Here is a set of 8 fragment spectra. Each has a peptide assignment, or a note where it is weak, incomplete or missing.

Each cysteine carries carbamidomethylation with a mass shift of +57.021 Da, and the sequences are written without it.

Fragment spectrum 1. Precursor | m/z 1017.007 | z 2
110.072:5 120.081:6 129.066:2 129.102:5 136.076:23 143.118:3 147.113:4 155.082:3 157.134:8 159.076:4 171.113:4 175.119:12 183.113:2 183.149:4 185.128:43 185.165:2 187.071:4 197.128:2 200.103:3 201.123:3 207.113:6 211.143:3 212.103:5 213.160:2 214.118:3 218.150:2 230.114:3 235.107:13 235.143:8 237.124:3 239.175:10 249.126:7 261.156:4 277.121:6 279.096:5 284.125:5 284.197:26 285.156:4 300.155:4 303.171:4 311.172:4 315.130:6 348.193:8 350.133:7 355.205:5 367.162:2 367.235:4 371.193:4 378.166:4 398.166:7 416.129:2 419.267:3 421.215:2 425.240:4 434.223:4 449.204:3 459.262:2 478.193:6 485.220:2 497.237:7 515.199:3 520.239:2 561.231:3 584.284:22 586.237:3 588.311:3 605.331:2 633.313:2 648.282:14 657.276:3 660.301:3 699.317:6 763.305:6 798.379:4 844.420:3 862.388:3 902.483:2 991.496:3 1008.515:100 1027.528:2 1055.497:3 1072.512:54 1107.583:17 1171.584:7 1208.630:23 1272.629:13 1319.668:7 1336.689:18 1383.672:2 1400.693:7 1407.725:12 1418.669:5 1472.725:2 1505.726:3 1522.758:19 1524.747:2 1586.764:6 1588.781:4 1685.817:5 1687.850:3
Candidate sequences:
- LAVYN(+0.98)AQTVPLVDYYM(+15.99)R	probable, 95%
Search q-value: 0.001
Observed mass: 2031.999 Da
Matched peaks: 175.119 [y1 +R]; 485.220 [y3 +YM(+15.99)]; 648.282 [y4 +Y]; 763.305 [y5 +D]; 862.388 [y6 +V]; 1072.512 [y8 +PL]; 1171.584 [y9 +V]; 1272.629 [y10 +T]; 1400.693 [y11 +Q]; 1586.764 [y13 +N(+0.98)A]; 185.128 [b2 +LA]; 284.197 [b3 +V]; 584.284 [y4-CH4SO]; 798.379 [y6-CH4SO]; 1008.515 [y8-CH4SO]; 1055.497 [y8-NH3]; 1107.583 [y9-CH4SO]; 1208.630 [y10-CH4SO]; 1336.689 [y11-CH4SO]; 1383.672 [y11-NH3]; 1407.725 [y12-CH4SO]; 1522.758 [y13-CH4SO]; 1685.817 [y14-CH4SO]; 844.420 [b8-H2O]; 157.134 [a2]; 315.130 [internal N(+0.98)AQ]; 350.133 [internal YN(+0.98)A]; 378.166 [internal VYN(+0.98)]; 425.240 [internal PLVD]; 449.204 [internal AVYN(+0.98)]; 478.193 [internal YN(+0.98)AQ]; 136.076 [Imm-Y]

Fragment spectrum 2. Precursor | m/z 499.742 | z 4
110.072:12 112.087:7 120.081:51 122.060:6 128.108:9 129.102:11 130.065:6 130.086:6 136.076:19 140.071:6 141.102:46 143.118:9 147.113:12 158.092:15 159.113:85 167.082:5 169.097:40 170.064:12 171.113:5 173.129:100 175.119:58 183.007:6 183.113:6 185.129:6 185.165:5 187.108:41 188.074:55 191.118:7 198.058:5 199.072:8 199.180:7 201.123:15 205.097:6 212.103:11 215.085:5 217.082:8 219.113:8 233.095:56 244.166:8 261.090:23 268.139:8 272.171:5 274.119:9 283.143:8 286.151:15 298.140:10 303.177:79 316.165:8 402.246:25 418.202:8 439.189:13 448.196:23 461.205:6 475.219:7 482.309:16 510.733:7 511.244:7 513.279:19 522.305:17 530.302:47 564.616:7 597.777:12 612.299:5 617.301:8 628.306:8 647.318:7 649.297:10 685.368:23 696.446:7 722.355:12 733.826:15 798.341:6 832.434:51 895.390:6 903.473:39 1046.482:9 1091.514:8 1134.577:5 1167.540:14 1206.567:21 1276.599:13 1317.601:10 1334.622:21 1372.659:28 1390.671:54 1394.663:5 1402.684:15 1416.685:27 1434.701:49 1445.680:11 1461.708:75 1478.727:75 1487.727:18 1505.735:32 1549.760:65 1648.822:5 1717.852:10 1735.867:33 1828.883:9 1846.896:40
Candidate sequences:
- MESVAPNLTTLVGDQVGAR and a calcium ion in place of two protons (+37.947 Da), position not fixed by the fragments	possible, 40%
Observed mass: 1994.939 Da
Matched peaks: 175.119 [y1 +R]; 303.177 [y3 +GA]; 402.246 [y4 +V]; 530.302 [y5 +Q]; 1478.727 [y14]; 1549.760 [y15 +A]; 1648.822 [y16 +V]; 1735.867 [y17 +S]; 261.090 [b2 +ME]; 158.092 [y1-NH3]; 286.151 [y3-NH3]; 513.279 [y5-NH3]; 1461.708 [y14-NH3]; 1717.852 [y17-H2O]; 1846.896 [y18-H2O]; 233.095 [a2]; 112.087 [Imm-R-NH3]

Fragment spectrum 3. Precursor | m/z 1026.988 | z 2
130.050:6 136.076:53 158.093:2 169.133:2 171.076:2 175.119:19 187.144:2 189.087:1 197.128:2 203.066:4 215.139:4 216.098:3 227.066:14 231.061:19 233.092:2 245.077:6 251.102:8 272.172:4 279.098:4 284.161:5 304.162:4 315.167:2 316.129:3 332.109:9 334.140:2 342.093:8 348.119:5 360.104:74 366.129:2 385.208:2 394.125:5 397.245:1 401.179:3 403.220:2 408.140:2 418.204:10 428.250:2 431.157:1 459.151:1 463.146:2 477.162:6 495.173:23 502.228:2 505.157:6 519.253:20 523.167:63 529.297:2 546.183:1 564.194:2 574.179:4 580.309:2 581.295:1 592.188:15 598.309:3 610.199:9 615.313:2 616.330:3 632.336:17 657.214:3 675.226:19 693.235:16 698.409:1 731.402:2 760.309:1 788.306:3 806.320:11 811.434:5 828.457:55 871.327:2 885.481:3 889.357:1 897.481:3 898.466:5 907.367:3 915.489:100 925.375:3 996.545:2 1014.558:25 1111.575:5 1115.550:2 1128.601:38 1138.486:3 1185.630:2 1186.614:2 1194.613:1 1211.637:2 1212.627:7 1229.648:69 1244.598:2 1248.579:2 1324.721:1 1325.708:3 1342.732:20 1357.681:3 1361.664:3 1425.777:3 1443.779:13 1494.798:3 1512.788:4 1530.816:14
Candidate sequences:
- (+27.99)-SEDYSTLTNVSPVLTNER	probable, 90%
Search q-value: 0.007
Observed mass: 2051.961 Da
Matched peaks: 175.119 [y1 +R]; 304.162 [y2 +E]; 418.204 [y3 +N]; 519.253 [y4 +T]; 632.336 [y5 +L]; 731.402 [y6 +V]; 828.457 [y7 +P]; 915.489 [y8 +S]; 1014.558 [y9 +V]; 1128.601 [y10 +N]; 1229.648 [y11 +T]; 1342.732 [y12 +L]; 1443.779 [y13 +T]; 1530.816 [y14 +S]; 245.077 [b2 +(+27.99)-SE]; 360.104 [b3 +D]; 523.167 [b4 +Y]; 610.199 [b5 +S]; 925.375 [b8 +TLT]; 1138.486 [b10 +NV]; 158.093 [y1-NH3]; 401.179 [y3-NH3]; 502.228 [y4-NH3]; 615.313 [y5-NH3]; 811.434 [y7-NH3]; 897.481 [y8-H2O]; 898.466 [y8-NH3]; 996.545 [y9-H2O]; 1111.575 [y10-NH3]; 1211.637 [y11-H2O]; 1212.627 [y11-NH3]; 1324.721 [y12-H2O]; 1325.708 [y12-NH3]; 1425.777 [y13-H2O]; 1512.788 [y14-H2O]; 227.066 [b2-H2O]; 342.093 [b3-H2O]; 505.157 [b4-H2O]; 592.188 [b5-H2O]; 693.235 [b6-H2O]; 806.320 [b7-H2O]; 907.367 [b8-H2O]; 332.109 [a3]; 495.173 [a4]; 169.133 [internal PV-CO]; 171.076 [internal ST-H2O]; 187.144 [internal TL-CO]; 189.087 [internal ST]; 197.128 [internal PV]; 215.139 [internal TL]; 216.098 [internal TN]; 233.092 [internal YS-H2O]; 251.102 [internal YS]; 279.098 [internal DY]; 284.161 [internal VSP]; 315.167 [internal TNV]; 348.119 [internal DYS-H2O]; 366.129 [internal DYS]; 397.245 [internal SPVL]; 403.220 [internal STLT]; 408.140 [internal EDY]; 428.250 [internal LTNV]; 136.076 [Imm-Y]

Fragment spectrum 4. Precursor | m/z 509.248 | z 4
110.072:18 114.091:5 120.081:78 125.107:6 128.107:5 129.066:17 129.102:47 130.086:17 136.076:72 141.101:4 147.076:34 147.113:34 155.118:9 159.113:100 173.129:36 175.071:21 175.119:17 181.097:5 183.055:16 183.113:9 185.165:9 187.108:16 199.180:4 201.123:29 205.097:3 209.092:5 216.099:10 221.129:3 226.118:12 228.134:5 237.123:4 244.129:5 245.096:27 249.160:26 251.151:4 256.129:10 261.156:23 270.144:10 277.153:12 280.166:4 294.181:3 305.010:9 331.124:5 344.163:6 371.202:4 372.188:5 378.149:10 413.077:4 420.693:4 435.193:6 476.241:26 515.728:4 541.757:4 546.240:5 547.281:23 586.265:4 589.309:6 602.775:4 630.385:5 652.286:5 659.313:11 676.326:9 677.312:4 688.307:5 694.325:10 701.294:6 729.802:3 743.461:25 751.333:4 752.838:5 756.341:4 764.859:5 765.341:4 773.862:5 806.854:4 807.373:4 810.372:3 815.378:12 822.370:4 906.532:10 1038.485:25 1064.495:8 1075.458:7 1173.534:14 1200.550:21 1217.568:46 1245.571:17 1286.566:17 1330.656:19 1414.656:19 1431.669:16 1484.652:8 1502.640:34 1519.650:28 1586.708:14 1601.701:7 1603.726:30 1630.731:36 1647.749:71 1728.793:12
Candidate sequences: none found
Observed mass: 2032.963 Da

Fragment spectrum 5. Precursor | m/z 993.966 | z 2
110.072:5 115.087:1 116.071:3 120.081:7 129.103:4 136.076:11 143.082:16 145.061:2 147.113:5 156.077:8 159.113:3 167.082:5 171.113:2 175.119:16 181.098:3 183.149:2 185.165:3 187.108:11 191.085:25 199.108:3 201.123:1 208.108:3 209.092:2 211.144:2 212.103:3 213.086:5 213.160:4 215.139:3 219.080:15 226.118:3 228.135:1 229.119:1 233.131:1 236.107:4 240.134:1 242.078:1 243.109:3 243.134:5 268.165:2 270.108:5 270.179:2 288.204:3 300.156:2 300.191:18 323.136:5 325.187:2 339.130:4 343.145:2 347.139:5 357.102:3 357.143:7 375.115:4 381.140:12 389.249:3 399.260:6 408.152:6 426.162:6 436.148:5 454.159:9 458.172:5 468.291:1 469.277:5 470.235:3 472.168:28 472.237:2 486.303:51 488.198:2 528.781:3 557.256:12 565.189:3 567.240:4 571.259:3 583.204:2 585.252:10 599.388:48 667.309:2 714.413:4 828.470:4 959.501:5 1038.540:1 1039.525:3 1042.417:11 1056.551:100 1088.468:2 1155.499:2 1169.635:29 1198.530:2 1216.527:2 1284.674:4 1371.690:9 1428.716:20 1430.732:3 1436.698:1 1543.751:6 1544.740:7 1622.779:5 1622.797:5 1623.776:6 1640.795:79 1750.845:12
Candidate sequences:
- SMQPN(+0.98)GSDLPMNDIPTLR	confident, 99%
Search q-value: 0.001
Observed mass: 1985.917 Da
Matched peaks: 175.119 [y1 +R]; 288.204 [y2 +L]; 389.249 [y3 +T]; 486.303 [y4 +P]; 599.388 [y5 +I]; 714.413 [y6 +D]; 959.501 [y8 +MN]; 1056.551 [y9 +P]; 528.781 [y9 2+]; 1169.635 [y10 +L]; 1284.674 [y11 +D]; 1371.690 [y12 +S]; 1428.716 [y13 +G]; 1543.751 [y14 +N(+0.98)]; 1640.795 [y15 +P]; 219.080 [b2 +SM]; 347.139 [b3 +Q]; 468.291 [y4-H2O]; 469.277 [y4-NH3]; 1038.540 [y9-H2O]; 1039.525 [y9-NH3]; 1622.779 [y15-H2O]; 1623.776 [y15-NH3]; 1750.845 [y16-H2O]; 191.085 [a2]; 145.061 [internal GS]; 171.113 [internal PT-CO]; 181.098 [internal PT-H2O]; 183.149 [internal LP-CO]; 199.108 [internal PT]; 201.123 [internal DL-CO]; 211.144 [internal LP]; 213.086 [internal PN(+0.98)]; 215.139 [internal TL]; 226.118 [internal QP]; 229.119 [internal DL]; 270.108 [internal PN(+0.98)G]; 343.145 [internal PMN]; 357.143 [internal PN(+0.98)GS]; 375.115 [internal N(+0.98)GSD]; 458.172 [internal PMND]; 472.168 [internal PN(+0.98)GSD]; 571.259 [internal PMNDI]; 585.252 [internal PN(+0.98)GSDL]

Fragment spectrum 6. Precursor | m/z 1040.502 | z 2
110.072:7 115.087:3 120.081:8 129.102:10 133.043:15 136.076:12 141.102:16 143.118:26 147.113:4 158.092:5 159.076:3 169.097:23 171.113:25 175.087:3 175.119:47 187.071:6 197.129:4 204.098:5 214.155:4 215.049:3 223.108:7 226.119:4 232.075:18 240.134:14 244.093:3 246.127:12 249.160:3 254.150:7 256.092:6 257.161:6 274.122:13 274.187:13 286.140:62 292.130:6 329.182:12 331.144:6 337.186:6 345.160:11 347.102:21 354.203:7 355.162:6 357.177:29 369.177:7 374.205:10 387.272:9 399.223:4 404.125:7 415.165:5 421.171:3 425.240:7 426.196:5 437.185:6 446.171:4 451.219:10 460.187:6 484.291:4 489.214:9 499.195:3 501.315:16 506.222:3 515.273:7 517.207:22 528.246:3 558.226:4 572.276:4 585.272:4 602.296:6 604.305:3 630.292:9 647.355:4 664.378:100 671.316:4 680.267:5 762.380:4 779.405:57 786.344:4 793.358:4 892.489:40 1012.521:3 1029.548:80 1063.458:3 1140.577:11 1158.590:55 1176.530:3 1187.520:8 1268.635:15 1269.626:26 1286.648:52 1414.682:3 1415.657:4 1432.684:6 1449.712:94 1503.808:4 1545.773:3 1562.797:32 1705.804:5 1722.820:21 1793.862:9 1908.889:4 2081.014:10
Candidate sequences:
- GLDACLYQEHIDYNIVR at M+1	confident, 99%
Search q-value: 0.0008
Observed mass: 2078.989 Da (M+1 peak)
Matched peaks: 175.119 [y1 +R]; 274.187 [y2 +V]; 387.272 [y3 +I]; 501.315 [y4 +N]; 664.378 [y5 +Y]; 779.405 [y6 +D]; 892.489 [y7 +I]; 1029.548 [y8 +H]; 515.273 [y8 2+]; 1158.590 [y9 +E]; 1286.648 [y10 +Q]; 1449.712 [y11 +Y]; 1562.797 [y12 +L]; 1722.820 [y13 +C]; 1793.862 [y14 +A]; 1908.889 [y15 +D]; 171.113 [b2 +GL]; 286.140 [b3 +D]; 357.177 [b4 +A]; 517.207 [b5 +C]; 630.292 [b6 +L]; 793.358 [b7 +Y]; 1187.520 [b10 +QEH]; 158.092 [y1-NH3]; 257.161 [y2-NH3]; 484.291 [y4-NH3]; 647.355 [y5-NH3]; 762.380 [y6-NH3]; 1012.521 [y8-NH3]; 1140.577 [y9-H2O]; 1268.635 [y10-H2O]; 1269.626 [y10-NH3]; 1432.684 [y11-NH3]; 1545.773 [y12-NH3]; 1705.804 [y13-NH3]; 499.195 [b5-H2O]; 143.118 [a2]; 329.182 [a4]; 489.214 [a5]; 602.296 [a6]; 159.076 [internal DA-CO]; 187.071 [internal DA]; 232.075 [internal AC]; 246.127 [internal CL-CO]; 274.122 [internal CL]; 292.130 [internal YQ]; 345.160 [internal ACL]; 347.102 [internal DAC]; 421.171 [internal YQE]; 437.185 [internal CLY]; 460.187 [internal LDAC]; 506.222 [internal IDYN]; 110.072 [Imm-H]; 133.043 [Imm-C(cam)]; 136.076 [Imm-Y]

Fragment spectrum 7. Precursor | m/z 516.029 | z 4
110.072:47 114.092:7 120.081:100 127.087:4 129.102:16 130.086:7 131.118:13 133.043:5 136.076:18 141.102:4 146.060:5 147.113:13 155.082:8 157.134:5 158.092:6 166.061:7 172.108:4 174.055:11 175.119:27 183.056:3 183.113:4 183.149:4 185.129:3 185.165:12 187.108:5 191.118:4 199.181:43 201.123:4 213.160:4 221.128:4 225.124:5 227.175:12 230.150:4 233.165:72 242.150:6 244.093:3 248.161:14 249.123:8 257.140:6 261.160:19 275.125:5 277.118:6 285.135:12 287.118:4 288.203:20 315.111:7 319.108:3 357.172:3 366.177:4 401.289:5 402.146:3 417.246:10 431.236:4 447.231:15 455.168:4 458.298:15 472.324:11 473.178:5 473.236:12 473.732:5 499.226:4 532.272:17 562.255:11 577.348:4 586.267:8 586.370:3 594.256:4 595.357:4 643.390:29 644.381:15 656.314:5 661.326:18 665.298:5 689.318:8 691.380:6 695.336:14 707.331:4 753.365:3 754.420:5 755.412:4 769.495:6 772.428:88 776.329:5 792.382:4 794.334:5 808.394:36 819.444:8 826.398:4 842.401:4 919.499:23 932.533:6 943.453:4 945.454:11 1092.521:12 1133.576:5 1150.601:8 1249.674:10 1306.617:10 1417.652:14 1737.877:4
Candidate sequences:
- LIPGCSALVW(+31.99)LSHHPITK	likely, 75%
Observed mass: 2060.087 Da
Matched peaks: 147.113 [y1 +K]; 248.161 [y2 +T]; 458.298 [y4 +PI]; 595.357 [y5 +H]; 819.444 [y7 +SH]; 932.533 [y8 +L]; 1150.601 [y9 +W(+31.99)]; 1249.674 [y10 +V]; 1737.877 [y15]; 227.175 [b2 +LI]; 129.102 [y1-H2O]; 130.086 [y1-NH3]; 230.150 [y2-H2O]; 577.348 [y5-H2O]; 1133.576 [y9-NH3]; 199.181 [a2]; 110.072 [Imm-H]; 133.043 [Imm-C(cam)]

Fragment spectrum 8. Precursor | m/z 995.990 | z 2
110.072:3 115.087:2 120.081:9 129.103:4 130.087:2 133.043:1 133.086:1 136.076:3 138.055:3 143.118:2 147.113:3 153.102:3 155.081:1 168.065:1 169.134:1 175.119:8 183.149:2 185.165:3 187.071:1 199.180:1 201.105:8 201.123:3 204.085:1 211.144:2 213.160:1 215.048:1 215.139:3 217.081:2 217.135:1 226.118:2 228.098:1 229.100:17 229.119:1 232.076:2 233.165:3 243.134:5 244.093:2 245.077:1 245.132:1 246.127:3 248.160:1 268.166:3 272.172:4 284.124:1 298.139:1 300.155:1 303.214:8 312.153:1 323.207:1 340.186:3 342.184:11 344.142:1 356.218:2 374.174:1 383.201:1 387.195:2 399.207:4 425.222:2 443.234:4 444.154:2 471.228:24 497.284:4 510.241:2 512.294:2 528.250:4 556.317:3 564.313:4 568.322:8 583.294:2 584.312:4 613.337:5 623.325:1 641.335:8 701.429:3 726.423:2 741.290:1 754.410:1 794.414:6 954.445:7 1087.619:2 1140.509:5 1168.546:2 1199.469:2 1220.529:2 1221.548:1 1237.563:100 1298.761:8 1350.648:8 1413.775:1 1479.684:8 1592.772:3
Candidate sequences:
- GIPMLEIPGECPEAPQPR	confident, 99%
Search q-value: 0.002
Observed mass: 1989.965 Da
Matched peaks: 175.119 [y1 +R]; 272.172 [y2 +P]; 497.284 [y4 +PQ]; 568.322 [y5 +A]; 794.414 [y7 +PE]; 954.445 [y8 +C]; 1140.509 [y10 +GE]; 1237.563 [y11 +P]; 1350.648 [y12 +I]; 1479.684 [y13 +E]; 1592.772 [y14 +L]; 268.166 [b3 +GIP]; 399.207 [b4 +M]; 512.294 [b5 +L]; 641.335 [b6 +E]; 754.410 [b7 +I]; 383.201 [y3-NH3]; 1220.529 [y11-NH3]; 153.102 [b2-H2O]; 623.325 [b6-H2O]; 143.118 [a2]; 613.337 [a6]; 726.423 [a7]; 155.081 [internal PG]; 183.149 [internal IP-CO]; 187.071 [internal GE]; 201.105 [internal PM-CO]; 211.144 [internal IP]; 215.139 [internal LE-CO]; 217.135 [internal ML-CO]; 226.118 [internal PQ]; 229.100 [internal PM]; 243.134 [internal LE]; 245.132 [internal ML]; 284.124 [internal PGE]; 298.139 [internal PEA]; 340.186 [internal EIP]; 342.184 [internal IPM]; 356.218 [internal LEI]; 374.174 [internal MLE]; 444.154 [internal PGEC]; 471.228 [internal PMLE]; 584.312 [internal PMLEI]; 133.043 [Imm-C(cam)]

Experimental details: The study covers Spodoptera frugiperda and Trichoplusia ni. The sample was digested using trypsin. Fragment m/z values are singly charged equivalents where a charge could be assigned, and as recorded otherwise.